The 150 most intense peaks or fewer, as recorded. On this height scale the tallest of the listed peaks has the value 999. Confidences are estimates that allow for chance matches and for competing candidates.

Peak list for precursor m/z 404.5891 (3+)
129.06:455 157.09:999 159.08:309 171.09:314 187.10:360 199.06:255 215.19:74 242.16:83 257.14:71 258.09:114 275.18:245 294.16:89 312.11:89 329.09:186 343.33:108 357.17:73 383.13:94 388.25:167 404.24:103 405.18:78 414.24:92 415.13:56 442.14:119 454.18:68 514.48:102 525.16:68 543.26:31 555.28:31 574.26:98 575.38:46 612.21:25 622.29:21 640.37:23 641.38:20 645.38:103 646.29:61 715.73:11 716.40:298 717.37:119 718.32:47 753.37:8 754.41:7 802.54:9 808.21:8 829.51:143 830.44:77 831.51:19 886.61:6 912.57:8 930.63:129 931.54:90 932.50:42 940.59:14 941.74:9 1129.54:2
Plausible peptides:
#1 AIPTIAAWIKK: almost certain, 99%
PTMs: none
Elemental formula: C59H98N14O13
Cleavages seen: 8 of 10
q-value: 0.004
Interpreted peaks: 157.09: a2 | 129.06: y1-H2O | 159.08: imm. W | 716.40: y6 | 275.18: y2 | 388.25: y3 | 829.51: y7 | 930.63: y8 | 717.37: y6 13C | 258.09: y2-NH3 | 343.33: y9+++ | 645.38: y5 | 514.48: y9++ | 574.26: y4 | 383.13: b4 | 931.54: y8 13C | 830.44: y7 13C | 257.14: y2-H2O | 575.38: y4 13C

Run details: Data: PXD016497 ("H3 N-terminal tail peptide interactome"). Sample from Xenopus laevis. Conditions of this sample: material: egg extract; extract: biotinylated H3.3 N-terminal tail peptide pull-down, streptavidin beads. The digest was prepared with trypsin. Fragmentation was carried out by HCD, with Orbitrap Fusion as the instrument. Fragment tolerance: 0.5 m/z.